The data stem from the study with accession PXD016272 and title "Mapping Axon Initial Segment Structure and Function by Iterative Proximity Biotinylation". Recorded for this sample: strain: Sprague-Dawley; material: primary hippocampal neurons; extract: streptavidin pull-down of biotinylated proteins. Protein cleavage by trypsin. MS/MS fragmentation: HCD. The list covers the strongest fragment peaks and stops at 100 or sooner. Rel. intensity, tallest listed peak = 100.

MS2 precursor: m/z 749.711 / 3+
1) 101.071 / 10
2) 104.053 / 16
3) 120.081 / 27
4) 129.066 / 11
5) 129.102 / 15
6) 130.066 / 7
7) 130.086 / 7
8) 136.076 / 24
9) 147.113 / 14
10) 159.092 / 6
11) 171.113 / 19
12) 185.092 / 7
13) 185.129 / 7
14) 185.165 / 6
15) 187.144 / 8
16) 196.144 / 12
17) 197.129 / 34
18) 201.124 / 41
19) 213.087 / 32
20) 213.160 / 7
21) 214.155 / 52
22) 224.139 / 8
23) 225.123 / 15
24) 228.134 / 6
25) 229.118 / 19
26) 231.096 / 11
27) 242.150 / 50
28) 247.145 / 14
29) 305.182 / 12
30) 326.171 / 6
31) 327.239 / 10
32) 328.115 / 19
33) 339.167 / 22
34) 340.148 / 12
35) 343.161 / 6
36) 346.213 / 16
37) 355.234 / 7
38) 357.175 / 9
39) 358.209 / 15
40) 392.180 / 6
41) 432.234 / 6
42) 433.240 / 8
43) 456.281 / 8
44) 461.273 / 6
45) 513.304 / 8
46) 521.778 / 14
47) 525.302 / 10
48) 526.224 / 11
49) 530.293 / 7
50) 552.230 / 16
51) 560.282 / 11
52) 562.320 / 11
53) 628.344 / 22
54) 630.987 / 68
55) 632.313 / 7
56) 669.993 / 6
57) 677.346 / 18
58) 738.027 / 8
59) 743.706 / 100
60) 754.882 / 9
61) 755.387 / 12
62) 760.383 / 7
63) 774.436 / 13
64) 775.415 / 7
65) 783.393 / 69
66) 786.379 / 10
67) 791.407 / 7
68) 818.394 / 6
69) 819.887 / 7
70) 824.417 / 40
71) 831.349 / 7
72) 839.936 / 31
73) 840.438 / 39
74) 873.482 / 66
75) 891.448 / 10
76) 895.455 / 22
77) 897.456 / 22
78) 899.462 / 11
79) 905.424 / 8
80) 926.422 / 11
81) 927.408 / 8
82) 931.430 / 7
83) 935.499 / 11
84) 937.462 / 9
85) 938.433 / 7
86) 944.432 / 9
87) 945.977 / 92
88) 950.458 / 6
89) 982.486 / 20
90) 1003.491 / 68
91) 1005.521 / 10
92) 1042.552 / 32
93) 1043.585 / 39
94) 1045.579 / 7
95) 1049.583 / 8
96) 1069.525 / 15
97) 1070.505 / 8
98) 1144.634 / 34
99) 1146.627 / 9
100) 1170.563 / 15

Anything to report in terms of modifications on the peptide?
No, none.

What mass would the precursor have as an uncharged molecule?
In daltons, 2246.111, from (m/z − 1.00728) × 3.

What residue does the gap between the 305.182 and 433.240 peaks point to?
Taking the difference yields 128.058, in agreement with glutamine (Q), residue mass 128.059.

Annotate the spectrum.
ion	m/z
a1	101.071
immonium F	120.081
y1-H2O	129.102
y1-NH3	130.086
y1	147.113
LG internal	171.113
DP-CO internal	185.092
y2-NH3	201.124
DP internal	213.087
a2	214.155
b2-H2O	224.139
b2-NH3	225.123
b2	242.150
y3	305.182
IDP internal	326.171
DPD internal	328.115
b3-H2O	339.167
b3-NH3	340.148
LLQ internal	355.234
b3	357.175
y4	433.240
y9++	525.302
b5-NH3	552.230
y17+++	630.987
p-H2O+++	743.706
y13++	754.882
y13++ isotope	755.387
y7	774.436
y14++	783.393
y15++	839.936
y15++ isotope	840.438
y16++	897.456
y17-NH3++	937.462
y17++	945.977
y18++	1003.491

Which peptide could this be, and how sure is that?
QIDPDLGSQEDFKDLLQSAK
Estimated confidence: 99%
Further peaks fit a co-eluting peptide: DLNSQADSLMTSSAFDTSQVK (3+), giving b2 229.118, b3 343.161, y4 461.273, y5 562.320, y6 677.346, y7 824.417, b8 831.349, y8 895.455, b9 944.432, y9 982.486, y11 1170.563